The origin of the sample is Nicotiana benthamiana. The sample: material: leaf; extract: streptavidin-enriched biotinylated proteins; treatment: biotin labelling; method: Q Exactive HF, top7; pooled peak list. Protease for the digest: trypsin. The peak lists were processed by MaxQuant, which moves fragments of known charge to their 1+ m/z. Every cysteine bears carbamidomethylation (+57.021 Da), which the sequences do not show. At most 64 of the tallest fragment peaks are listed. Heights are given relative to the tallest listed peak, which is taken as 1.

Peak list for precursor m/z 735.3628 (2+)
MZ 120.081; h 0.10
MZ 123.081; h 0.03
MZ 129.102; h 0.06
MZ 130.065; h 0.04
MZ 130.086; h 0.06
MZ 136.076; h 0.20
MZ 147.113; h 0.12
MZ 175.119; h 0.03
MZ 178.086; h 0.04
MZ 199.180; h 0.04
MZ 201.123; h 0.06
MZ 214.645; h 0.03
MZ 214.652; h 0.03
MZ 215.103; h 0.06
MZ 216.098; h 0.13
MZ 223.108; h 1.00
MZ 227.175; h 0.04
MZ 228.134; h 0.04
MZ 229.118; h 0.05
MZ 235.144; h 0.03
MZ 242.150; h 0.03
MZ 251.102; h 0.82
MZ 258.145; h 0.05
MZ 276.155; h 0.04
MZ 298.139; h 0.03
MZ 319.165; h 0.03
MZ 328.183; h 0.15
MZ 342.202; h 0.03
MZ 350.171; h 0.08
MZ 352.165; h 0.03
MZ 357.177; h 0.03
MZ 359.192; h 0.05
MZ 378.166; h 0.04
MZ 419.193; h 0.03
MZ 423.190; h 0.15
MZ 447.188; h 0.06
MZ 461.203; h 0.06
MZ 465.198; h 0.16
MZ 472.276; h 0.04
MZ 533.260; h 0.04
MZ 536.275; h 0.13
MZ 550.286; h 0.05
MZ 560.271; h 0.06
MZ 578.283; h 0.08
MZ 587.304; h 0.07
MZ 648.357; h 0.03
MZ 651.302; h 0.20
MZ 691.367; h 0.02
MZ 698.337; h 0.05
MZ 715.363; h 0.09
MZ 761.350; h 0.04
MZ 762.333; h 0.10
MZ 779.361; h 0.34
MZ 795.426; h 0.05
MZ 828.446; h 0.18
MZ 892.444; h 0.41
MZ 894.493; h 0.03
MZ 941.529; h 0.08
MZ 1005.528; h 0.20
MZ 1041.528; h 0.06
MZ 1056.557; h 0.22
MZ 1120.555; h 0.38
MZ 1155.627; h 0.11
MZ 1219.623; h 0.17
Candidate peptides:
1. SYVDLLQDLM[+15.9949]EK (prob. 0.99)
Formula: C64H104N14O23S; Backbone bonds with an ion: 10 of 11; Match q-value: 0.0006; Measured neutral mass: 1468.711 Da; Residues whose order the peaks leave open: S1-Y2
Fragment annotation: 129.102 [y1-18]; 130.086 [y1-17]; 136.076 [Y immonium]; 147.113 [y1]; 199.180 [int. LL-28]; 201.123 [int. DL-28]; 215.103 [int. VD]; 223.108 [a2]; 227.175 [int. LL]; 229.118 [int. DL]; 242.150 [int. LQ]; 251.102 [b2]; 258.145 [y2-18]; 276.155 [y2]; 342.202 [int. DLL]; 350.171 [b3]; 357.177 [int. LQD]; 359.192 [y3-64]; 378.166 [int. YVD]; 423.190 [y3]; 447.188 [b4-18]; 465.198 [b4]; 472.276 [y4-64]; 536.275 [y4]; 550.286 [a5]; 560.271 [b5-18]; 578.283 [b5]; 587.304 [y5-64]; 651.302 [y5]; 691.367 [b6]; 715.363 [y6-64]; 761.350 [y6-18]; 762.333 [y6-17]; 779.361 [y6]; 828.446 [y7-64]; 892.444 [y7]; 941.529 [y8-64]; 1005.528 [y8]; 1056.557 [y9-64]; 1120.555 [y9]; 1155.627 [y10-64]; 1219.623 [y10]